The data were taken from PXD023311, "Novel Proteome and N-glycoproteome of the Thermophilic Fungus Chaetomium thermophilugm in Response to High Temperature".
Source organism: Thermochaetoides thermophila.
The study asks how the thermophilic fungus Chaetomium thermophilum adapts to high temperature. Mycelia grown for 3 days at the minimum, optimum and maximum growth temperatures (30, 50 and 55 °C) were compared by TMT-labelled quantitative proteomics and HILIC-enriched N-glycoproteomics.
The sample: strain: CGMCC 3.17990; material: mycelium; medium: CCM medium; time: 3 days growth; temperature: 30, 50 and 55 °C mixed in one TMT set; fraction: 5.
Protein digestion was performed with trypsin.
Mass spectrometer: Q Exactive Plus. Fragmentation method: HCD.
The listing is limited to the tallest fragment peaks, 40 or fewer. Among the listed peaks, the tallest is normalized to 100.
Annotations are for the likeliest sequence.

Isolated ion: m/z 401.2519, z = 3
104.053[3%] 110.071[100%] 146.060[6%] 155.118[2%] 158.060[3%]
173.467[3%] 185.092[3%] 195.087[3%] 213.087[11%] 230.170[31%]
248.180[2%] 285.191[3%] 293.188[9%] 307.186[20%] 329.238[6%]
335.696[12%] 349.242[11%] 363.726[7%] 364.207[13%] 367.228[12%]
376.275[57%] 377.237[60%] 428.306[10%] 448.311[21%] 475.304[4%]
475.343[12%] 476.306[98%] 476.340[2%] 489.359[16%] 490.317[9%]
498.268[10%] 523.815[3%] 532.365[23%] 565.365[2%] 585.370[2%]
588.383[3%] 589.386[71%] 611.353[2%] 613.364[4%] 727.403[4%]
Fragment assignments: 376.275 = y1, 475.343 = y2, 532.365 = y3, 589.386 = y4, 363.726 = y5²⁺, 377.237 = b1, 476.306 = b2, 613.364 = b3, 307.186 = b3²⁺, 335.696 = b4²⁺, 727.403 = b5, 364.207 = b5²⁺, 349.242 = a1, 448.311 = a2, 585.370 = a3, 195.087 = internal HG, 110.071 = immonium H, 230.170 = cleaved tag
Best hit: [+229.1629]-FVHGGVK[+229.1629]
Match probability: 99%
Modified residues: a TMT 6/10/11-plex tag on the N-terminus and a TMT 6/10/11-plex tag on K7
Calculated monoisotopic mass: 1200.7385 Da
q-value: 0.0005
Observed mass: 1200.734 Da